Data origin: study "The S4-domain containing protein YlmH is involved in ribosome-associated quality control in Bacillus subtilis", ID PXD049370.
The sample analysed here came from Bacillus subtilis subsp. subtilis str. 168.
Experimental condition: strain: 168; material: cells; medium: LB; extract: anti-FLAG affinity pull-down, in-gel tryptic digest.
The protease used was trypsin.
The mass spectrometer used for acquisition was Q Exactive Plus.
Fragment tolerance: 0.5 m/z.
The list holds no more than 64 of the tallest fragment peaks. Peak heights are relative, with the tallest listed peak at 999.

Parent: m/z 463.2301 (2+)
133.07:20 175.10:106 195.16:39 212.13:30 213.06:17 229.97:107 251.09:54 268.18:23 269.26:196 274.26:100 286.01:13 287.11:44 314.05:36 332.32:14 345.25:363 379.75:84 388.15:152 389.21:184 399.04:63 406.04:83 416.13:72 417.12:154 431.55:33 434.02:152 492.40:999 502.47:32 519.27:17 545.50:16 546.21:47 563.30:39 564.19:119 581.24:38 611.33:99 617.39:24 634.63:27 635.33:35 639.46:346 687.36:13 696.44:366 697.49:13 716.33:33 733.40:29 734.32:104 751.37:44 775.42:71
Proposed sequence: DNGFFAVR
Probability correct: 0.99
PTMs: none
Calculated monoisotopic mass: 924.4454 Da
Share of listed intensity explained: 73%
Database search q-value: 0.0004
Protein: Teichoic acids export ATP-binding protein TagH (tagH, P42954)
Residues: 33-40
Taxon: Bacillus subtilis
Identified fragments:
175.10	y1
274.26	y2
345.25	y3
492.40	y4
639.46	y5
696.44	y6
406.04	y7++
229.97	b2
287.11	b3
581.24	b5
751.37	b7
212.13	b2-H2O
269.26	b3-H2O
416.13	b4-H2O
417.12	b4-NH3
563.30	b5-H2O
564.19	b5-NH3
635.33	b6-NH3
733.40	b7-H2O
734.32	b7-NH3
697.49	y6 M+1